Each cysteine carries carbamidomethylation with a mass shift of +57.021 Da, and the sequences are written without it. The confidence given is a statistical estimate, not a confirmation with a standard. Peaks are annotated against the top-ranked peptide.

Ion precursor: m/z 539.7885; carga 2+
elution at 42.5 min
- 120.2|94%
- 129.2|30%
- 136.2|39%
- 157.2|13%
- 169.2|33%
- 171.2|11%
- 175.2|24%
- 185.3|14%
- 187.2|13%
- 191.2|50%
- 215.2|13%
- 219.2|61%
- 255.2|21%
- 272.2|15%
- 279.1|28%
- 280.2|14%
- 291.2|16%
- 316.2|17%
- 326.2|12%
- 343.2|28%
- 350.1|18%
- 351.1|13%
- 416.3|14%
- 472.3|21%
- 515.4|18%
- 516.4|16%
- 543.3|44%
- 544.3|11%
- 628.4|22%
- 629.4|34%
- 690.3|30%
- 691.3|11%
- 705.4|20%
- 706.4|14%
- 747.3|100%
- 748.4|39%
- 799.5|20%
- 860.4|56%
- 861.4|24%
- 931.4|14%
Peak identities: 157.2 [y_1-H2O] | 175.2 [y_1] | 191.2 [a_2] | 219.2 [b_2] | 255.2 [y_2-NH3] | 272.2 [y_2] | 326.2 [y_3-NH3] | 343.2 [y_3] | 472.3 [y_4] | 543.3 [y_5] | 544.3 [y_5 isotope] | 690.3 [y_6] | 691.3 [y_6 isotope] | 747.3 [y_7] | 748.4 [y_7 isotope] | 860.4 [y_8] | 861.4 [y_8 isotope] | 931.4 [y_9]
Putative peptide: FALGFAEAPR, near certain, 99%
PTMs: none
Mass error: +1.6 ppm
Intensity explained: 53%
Backbone bonds with an ion: 9 of 9
Protein match: Formate hydrogenlyase subunit 5 (hycE, P16431)
Organism: Escherichia coli
Measured neutral mass: 1077.562 Da

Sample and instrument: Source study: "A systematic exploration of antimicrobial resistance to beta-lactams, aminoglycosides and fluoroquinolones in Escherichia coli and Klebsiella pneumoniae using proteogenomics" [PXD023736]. Species of origin: Escherichia coli. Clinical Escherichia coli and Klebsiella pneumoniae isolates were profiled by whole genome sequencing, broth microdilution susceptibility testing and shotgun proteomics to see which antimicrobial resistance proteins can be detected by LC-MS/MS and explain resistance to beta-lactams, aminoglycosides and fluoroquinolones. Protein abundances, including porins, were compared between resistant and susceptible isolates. The sample: material: cell pellet; medium: Mueller-Hinton II broth; time: overnight culture. Proteins were proteolysed with trypsin. These are HCD spectra acquired on Orbitrap Fusion Lumos. MS2 resolution: low (0.5 m/z tolerance).